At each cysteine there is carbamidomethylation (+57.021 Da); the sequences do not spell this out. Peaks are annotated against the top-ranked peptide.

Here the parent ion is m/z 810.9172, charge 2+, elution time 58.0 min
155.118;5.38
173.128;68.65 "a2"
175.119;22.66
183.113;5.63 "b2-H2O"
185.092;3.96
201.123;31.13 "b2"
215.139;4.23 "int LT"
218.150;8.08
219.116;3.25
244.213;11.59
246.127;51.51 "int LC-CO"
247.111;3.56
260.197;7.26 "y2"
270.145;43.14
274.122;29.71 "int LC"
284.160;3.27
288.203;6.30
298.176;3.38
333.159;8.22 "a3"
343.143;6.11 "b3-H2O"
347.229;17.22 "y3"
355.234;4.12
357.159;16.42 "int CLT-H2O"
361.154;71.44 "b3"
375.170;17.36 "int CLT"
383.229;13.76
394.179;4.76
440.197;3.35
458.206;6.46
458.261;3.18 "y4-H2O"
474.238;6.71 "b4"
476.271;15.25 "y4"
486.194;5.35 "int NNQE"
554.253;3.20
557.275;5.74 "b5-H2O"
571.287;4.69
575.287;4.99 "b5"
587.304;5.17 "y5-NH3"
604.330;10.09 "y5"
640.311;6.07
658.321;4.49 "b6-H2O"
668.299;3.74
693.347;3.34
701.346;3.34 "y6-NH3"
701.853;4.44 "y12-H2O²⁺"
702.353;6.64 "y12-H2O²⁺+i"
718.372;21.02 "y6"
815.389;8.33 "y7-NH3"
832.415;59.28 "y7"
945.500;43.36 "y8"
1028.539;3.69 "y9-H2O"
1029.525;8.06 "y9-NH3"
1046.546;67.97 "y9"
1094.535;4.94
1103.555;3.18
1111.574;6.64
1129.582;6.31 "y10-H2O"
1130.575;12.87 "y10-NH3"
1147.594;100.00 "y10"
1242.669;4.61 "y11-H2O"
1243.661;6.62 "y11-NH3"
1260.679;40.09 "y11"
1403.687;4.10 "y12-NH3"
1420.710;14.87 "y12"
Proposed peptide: SLCLTTLNNQESIK
Confidence: 99%
Other possibilities: nothing close
Elemental formula: C67H117N19O25S; Monoisotopic mass: 1619.8189 Da; Share of listed intensity explained: 82%; Backbone bonds with an ion: 11 of 13; Source protein: Aminopeptidase (EHI_008380, C4M0L4); Residues: 631-644; Species: Entamoeba histolytica; Neutral mass: 1619.820 Da

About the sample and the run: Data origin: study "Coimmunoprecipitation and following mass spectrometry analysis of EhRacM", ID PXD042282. Sample: Entamoeba histolytica HM-1:IMSS. Sample conditions: strain: HM-1:IMSS; material: trophozoites; genotype: empty vector (pEhEx-HA mock); treatment: DSP crosslinking; medium: BIS medium; extract: anti-HA co-immunoprecipitation eluate. Peptides were generated by digestion with trypsin. Spectra were acquired on Orbitrap Fusion Lumos.